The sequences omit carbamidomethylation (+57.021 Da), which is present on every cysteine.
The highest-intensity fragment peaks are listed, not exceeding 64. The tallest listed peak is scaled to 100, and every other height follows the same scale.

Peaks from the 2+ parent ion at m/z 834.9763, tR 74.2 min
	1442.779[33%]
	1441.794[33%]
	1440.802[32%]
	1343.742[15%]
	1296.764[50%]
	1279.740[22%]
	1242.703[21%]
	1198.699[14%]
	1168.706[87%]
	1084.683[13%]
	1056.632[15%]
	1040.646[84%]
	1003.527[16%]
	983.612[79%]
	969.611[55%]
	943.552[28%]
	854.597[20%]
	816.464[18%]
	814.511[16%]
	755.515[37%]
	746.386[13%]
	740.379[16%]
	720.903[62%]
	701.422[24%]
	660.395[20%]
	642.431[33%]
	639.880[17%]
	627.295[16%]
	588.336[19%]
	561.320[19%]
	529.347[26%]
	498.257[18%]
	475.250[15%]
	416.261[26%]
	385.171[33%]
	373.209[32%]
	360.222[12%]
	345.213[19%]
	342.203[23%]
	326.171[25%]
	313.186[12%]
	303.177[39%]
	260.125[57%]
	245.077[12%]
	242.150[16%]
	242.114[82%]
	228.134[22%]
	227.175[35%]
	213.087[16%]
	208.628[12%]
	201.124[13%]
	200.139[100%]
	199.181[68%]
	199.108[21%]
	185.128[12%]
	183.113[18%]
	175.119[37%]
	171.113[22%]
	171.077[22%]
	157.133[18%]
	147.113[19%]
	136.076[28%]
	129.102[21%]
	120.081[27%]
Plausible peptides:
1. LLDENTPLIVEALTK - 99%
Precursor mass error: +2.1 ppm
Explained intensity: 18%
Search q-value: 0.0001
Protein match: Aldehyde dehydrogenase (PSYICH_LOCUS2179, A0A9P0CL74)
Protein positions: 38-52
Species: Psylliodes chrysocephalus
Neutral mass: 1667.938 Da
Order not fixed by the main ion series: N5-T6, P7-I9, E11-T14
Assignments: 129.102 = y1-18, 147.113 = y1, 199.181 = a2, 227.175 = b2, 342.203 = b3, 561.320 = y5, 660.395 = y6, 983.612 = y9, 1198.699 = y11, 1442.779 = y13

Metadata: Species of origin: Psylliodes chrysocephalus. Sample conditions: material: whole body, adult females (pool of 4). Protease for the digest: trypsin. The fragmentation method was HCD, and the measurements were made on Q Exactive.